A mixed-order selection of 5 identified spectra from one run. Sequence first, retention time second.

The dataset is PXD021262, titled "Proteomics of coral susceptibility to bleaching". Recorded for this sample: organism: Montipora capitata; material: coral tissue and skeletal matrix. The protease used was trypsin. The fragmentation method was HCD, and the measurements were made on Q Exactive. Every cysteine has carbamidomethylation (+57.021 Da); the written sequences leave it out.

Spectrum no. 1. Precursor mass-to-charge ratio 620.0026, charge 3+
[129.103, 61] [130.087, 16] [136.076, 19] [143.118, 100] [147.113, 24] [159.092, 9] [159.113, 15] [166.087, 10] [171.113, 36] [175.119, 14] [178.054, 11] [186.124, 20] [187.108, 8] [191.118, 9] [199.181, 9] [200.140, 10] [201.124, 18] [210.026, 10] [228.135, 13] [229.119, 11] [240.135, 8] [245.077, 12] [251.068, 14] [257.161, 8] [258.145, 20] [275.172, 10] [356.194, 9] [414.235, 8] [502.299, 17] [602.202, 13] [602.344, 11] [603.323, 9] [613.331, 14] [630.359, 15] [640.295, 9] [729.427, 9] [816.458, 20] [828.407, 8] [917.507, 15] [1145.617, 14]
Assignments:
147.113: y1 +K
275.172: y2 +Q
502.299: y4 +NL
630.359: y5 +Q
729.427: y6 +V
816.458: y7 +S
917.507: y8 +T
1145.617: y10 +DL
171.113: b2 +AV
828.407: b8
129.103: y1-H2O
130.087: y1-NH3
257.161: y2-H2O
258.145: y2-NH3
613.331: y5-NH3
143.118: a2
159.113: internal-SV-CO
186.124: internal-GK
187.108: internal-SV
200.140: internal-VQ-CO
201.124: internal-VE-CO
228.135: internal-VQ
229.119: internal-VE
245.077: internal-ED
356.194: internal-QNL
414.235: internal-DLGK
ID: AVEDLGKDLTSVQNLQK
Probability: 0.99
Retention time: 77.1 min

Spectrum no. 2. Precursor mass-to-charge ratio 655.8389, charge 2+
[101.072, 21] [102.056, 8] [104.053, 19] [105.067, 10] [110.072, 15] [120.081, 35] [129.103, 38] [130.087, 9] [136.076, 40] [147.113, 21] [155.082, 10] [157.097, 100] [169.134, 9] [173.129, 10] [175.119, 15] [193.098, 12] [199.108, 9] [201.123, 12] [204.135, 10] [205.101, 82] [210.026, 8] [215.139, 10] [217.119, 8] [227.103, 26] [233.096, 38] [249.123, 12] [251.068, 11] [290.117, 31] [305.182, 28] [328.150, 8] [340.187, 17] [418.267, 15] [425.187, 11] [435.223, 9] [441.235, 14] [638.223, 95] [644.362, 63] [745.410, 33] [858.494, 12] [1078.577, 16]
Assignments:
147.113: y1 +K
204.135: y2 +G
305.182: y3 +T
418.267: y4 +I
644.362: y6 +PE
745.410: y7 +T
858.494: y8 +I
1078.577: y10 +GY
233.096: b2 +TM
290.117: b3 +G
129.103: y1-H2O
130.087: y1-NH3
205.101: a2
199.108: internal-TP
215.139: internal-IT
227.103: internal-PE
328.150: internal-TPE
340.187: internal-PEI
435.223: internal-GYIT
441.235: internal-ITPE
102.056: immonium E
104.053: immonium M
136.076: immonium Y
ID: TMGYITPEITGK
Probability: 0.99
Retention time: 66.2 min

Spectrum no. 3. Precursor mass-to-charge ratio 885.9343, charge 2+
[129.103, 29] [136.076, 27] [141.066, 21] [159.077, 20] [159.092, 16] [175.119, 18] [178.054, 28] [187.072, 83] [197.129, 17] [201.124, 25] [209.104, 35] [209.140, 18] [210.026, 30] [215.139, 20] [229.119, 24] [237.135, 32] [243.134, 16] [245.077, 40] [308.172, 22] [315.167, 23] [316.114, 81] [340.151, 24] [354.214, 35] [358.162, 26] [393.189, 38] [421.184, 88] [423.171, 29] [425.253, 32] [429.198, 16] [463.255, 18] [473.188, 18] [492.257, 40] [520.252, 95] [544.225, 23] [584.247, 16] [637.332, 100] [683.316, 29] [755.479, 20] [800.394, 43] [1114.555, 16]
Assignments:
354.214: y3 +HVV
425.253: y4 +A
637.332: y6 +PD
800.394: y7 +Y
1114.555: y10 +SNL
187.072: b2 +AD
316.114: b3 +E
429.198: b4 +L
544.225: b5 +D
159.077: a2
308.172: internal-AHV
315.167: internal-LSN
340.151: internal-DEL-H2O
358.162: internal-DEL
421.184: internal-PDAH
473.188: internal-DELD
520.252: internal-PDAHV
136.076: immonium Y
ID: ADELDLSNLYPDAHVV
Probability: 0.99
Retention time: 91.0 min

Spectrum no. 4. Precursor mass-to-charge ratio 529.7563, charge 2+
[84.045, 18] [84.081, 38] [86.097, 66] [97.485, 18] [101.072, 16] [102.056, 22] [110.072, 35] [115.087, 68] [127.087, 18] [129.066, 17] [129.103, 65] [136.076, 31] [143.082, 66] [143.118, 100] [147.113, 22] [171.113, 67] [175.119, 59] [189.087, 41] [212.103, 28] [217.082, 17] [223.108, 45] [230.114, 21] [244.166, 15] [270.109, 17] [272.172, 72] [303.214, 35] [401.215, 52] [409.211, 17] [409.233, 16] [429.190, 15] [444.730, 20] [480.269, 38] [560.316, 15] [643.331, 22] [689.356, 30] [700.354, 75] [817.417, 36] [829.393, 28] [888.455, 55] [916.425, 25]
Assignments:
175.119: y1 +R
272.172: y2 +P
409.233: y3 +H
480.269: y4 +A
643.331: y5 +Y
700.354: y6 +G
829.393: y7 +E
916.425: y8 +S
143.082: b2 +AA
230.114: b3 +S
212.103: b3-H2O
115.087: a2
429.190: internal-GYAH
84.045: immonium E-H2O
102.056: immonium E
110.072: immonium H
136.076: immonium Y
ID: AASEGYAHPR
Probability: 0.99
Retention time: 28.0 min

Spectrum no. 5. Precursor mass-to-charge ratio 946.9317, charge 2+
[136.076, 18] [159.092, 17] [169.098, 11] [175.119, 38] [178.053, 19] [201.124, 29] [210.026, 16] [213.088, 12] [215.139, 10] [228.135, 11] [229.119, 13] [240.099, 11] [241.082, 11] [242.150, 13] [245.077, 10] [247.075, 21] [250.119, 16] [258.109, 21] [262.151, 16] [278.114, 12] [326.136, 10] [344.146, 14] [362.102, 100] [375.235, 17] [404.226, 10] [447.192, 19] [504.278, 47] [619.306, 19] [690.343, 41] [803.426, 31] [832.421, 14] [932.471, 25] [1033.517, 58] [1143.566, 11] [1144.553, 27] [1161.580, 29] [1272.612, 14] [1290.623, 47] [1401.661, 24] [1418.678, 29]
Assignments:
175.119: y1 +R
262.151: y2 +S
375.235: y3 +I
504.278: y4 +E
619.306: y5 +D
690.343: y6 +A
803.426: y7 +L
932.471: y8 +E
1033.517: y9 +T
1161.580: y10 +Q
1290.623: y11 +E
1418.678: y12 +Q
247.075: b2 +MD
362.102: b3 +D
1143.566: y10-H2O
1144.553: y10-NH3
1272.612: y11-H2O
1401.661: y12-NH3
201.124: internal-IS
229.119: internal-DI
240.099: internal-QE-H2O
242.150: internal-IQ
245.077: internal-DE
258.109: internal-QE
344.146: internal-DDI
ID: MDDIQEQTELADEISR
Probability: 0.99
Retention time: 73.8 min